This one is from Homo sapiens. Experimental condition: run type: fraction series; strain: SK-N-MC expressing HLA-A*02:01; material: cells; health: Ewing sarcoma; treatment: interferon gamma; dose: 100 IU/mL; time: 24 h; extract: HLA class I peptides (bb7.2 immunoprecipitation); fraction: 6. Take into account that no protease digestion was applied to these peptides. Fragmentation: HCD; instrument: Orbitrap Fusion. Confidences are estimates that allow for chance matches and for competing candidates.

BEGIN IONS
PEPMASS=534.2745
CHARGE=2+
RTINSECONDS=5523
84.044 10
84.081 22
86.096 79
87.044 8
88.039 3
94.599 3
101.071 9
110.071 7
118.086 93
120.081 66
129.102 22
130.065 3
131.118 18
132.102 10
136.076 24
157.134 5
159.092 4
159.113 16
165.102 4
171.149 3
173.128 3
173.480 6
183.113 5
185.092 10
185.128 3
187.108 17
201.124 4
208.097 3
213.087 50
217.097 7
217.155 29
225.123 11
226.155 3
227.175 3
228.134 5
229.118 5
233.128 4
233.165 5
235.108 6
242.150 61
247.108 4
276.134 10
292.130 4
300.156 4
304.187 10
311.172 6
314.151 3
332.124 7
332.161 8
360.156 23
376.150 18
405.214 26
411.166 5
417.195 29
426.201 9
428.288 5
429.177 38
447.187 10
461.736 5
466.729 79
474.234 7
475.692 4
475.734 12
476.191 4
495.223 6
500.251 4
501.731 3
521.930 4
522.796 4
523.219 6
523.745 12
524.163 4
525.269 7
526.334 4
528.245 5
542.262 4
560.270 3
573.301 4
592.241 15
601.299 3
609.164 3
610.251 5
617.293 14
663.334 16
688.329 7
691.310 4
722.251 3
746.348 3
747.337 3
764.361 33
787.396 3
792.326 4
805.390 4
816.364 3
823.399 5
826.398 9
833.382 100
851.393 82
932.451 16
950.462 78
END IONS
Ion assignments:
* 118.086 = y1 +V
* 217.155 = y2 +V
* 304.187 = y3 +S
* 663.334 = y6 +PDF
* 826.398 = y7 +Y
* 242.150 = b2 +LQ
* 405.214 = b3 +Y
* 617.293 = b5 +PD
* 764.361 = b6 +F
* 851.393 = b7 +S
* 950.462 = b8 +V
* 225.123 = b2-NH3
* 746.348 = b6-H2O
* 747.337 = b6-NH3
* 833.382 = b7-H2O
* 932.451 = b8-H2O
* 823.399 = a7
* 525.269 = p-H2O++
* 159.113 = internal-SV-CO
* 185.092 = internal-PD-CO
* 187.108 = internal-SV
* 213.087 = internal-PD
* 217.097 = internal-FS-H2O
* 235.108 = internal-FS
* 292.130 = internal-QY
* 360.156 = internal-PDF
* 376.150 = internal-YPD
* 447.187 = internal-PDFS
* 523.219 = internal-YPDF
* 84.044 = imm(Q-NH3)
* 86.096 = imm(L/I)
* 88.039 = imm(D)
* 101.071 = imm(Q)
* 120.081 = imm(F)
* 136.076 = imm(Y)
Leading candidate: LQYPDFSVV (confidence 0.99)
PTMs: none
Theoretical neutral mass: 1066.5335 Da
Error: +0.9 ppm
Share of listed intensity explained: 65%
Cleavages seen: 6 of 8
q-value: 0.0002
Residues the ladder does not order: L1-Q2, P4-D5